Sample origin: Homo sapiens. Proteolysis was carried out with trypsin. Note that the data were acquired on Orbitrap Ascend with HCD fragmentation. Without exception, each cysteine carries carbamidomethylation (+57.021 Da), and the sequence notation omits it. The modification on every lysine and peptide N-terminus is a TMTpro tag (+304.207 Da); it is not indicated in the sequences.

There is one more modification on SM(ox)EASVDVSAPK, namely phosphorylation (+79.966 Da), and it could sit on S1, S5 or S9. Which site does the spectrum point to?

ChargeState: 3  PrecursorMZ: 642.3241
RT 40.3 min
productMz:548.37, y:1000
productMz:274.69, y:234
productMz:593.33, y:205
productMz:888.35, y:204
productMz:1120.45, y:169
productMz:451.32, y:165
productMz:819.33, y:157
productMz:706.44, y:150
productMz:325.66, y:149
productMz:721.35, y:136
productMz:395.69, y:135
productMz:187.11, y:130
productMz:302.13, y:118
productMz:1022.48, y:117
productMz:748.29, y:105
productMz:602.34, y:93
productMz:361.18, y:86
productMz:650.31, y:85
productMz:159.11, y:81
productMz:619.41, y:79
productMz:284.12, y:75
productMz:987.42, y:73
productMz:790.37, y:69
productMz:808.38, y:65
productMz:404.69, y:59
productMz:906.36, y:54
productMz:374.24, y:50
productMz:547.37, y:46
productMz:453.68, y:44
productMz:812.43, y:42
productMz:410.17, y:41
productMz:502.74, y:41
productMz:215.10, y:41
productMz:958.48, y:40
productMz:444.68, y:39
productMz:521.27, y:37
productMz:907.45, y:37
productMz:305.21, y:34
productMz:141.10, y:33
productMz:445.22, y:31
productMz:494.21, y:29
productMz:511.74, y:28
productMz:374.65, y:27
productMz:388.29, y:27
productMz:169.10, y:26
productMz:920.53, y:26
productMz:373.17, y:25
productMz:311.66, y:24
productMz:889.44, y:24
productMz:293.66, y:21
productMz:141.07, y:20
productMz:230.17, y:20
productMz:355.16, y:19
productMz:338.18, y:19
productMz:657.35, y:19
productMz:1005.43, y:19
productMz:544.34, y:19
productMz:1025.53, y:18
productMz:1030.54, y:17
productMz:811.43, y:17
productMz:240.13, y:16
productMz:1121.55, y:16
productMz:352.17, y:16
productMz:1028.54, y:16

The evidence from b3 at 748.29 and b4 at 819.33 fits S1 and not S5. A fit to y4 at 706.44, b4 at 819.33 and b7 at 1120.45 is obtained with S1 and not with S9. Localized to S1: S(ph)M(ox)EASVDVSAPK.

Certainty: very strong
Assigned peaks:
| m/z | ion |
|---|---|
| 451.32 | y1 |
| 548.37 | y2 |
| 274.69 | y2++ |
| 619.41 | y3 |
| 706.44 | y4 |
| 920.53 | y6 |
| 748.29 | b3 |
| 819.33 | b4 |
| 906.36 | b5 |
| 1005.43 | b6 |
| 1120.45 | b7 |
| 521.27 | b2-H3PO4 |
| 650.31 | b3-H3PO4 |
| 721.35 | b4-H3PO4 |
| 808.38 | b5-H3PO4 |
| 888.35 | b5-H2O |
| 907.45 | b6-H3PO4 |
| 987.42 | b6-H2O |
| 1022.48 | b7-H3PO4 |
| 1121.55 | b8-H3PO4 |
| 141.10 | internal AP-CO |
| 159.11 | internal SV-CO |
| 169.10 | internal AP |
| 187.11 | internal SV |
| 215.10 | internal VD |
| 284.12 | internal SVD-H2O |
| 302.13 | internal SVD |
| 373.17 | internal ASVD |
| 305.21 | intact tag |